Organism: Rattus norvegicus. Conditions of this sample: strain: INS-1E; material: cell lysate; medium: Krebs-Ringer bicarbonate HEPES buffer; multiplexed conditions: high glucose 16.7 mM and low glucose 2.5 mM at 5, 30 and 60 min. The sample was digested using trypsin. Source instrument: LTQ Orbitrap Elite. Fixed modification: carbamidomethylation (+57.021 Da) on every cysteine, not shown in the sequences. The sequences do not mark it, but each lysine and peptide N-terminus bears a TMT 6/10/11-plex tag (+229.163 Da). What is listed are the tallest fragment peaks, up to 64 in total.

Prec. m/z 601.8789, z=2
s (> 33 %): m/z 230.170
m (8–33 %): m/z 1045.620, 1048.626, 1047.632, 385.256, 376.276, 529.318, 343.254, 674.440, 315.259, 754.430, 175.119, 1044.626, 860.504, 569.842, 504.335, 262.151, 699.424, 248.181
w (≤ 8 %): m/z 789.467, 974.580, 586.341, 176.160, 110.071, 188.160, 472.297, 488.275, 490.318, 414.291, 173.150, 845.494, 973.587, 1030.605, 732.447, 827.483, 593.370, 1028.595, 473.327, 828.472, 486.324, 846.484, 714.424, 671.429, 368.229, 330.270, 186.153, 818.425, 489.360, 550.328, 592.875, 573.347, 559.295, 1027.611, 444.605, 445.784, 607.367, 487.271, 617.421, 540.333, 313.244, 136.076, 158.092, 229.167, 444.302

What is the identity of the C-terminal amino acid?
That is lysine (K).

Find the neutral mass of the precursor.
Using (m/z − 1.00728) × 2, the mass is 1201.743 Da.

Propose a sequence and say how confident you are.
1) LADGLQK, very high, 98%

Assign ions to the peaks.
230.170 [cleaved tag] | 315.259 [a1] | 343.254 [b1] | 376.276 [y1] | 414.291 [b2] | 486.324 [y2-H2O] | 504.335 [y2] | 529.318 [b3] | 586.341 [b4] | 592.875 [prec-H2O++] | 593.370 [prec-NH3++] | 617.421 [y3] | 671.429 [a5] | 674.440 [y4] | 699.424 [b5] | 789.467 [y5] | 827.483 [b6] | 860.504 [y6]

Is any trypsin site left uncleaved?
Count: 0.